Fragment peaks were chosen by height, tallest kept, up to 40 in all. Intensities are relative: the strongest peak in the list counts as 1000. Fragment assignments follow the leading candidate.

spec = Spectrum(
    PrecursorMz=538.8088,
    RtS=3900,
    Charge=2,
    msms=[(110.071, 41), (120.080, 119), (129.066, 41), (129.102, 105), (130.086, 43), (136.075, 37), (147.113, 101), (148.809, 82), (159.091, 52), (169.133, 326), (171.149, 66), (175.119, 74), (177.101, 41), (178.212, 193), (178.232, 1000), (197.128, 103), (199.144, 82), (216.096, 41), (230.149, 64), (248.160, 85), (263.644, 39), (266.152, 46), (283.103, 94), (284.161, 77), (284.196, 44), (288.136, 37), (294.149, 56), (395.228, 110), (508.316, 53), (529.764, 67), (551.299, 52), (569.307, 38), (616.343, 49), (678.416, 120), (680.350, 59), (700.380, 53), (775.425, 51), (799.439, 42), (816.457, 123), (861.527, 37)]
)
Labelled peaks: immonium F (120.080); y1-H2O (129.102); y1-NH3 (130.086); y1 (147.113); y2-H2O (230.149); y2 (248.160); b3-NH3 (283.103); internal GLI (284.196); y3 (395.228); y4 (508.316); b6-H2O (551.299); b6 (569.307); y6 (678.416)
Best match: QGNVGLIFTK (firm)
Modifications: none
Explained intensity: 26%
Stretches of unproven order: Q1-V4, G5-L6

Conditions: Taxon: Arabidopsis thaliana. The study asks whether the Arabidopsis histone chaperone ASF1 works with the HIRA (H3.3) or CAF-1 (H3.1) deposition pathway. Immunoprecipitation-mass spectrometry of tagged ASF1A and ASF1B from inflorescences identified interacting proteins, alongside genetic, chromatin and transcriptomic analyses of asf1 mutants. Experimental condition: strain: Col-0; method: IP-MS, 140 min gradient, Orbitrap. The proteins were cleaved with trypsin. Fragmentation by HCD.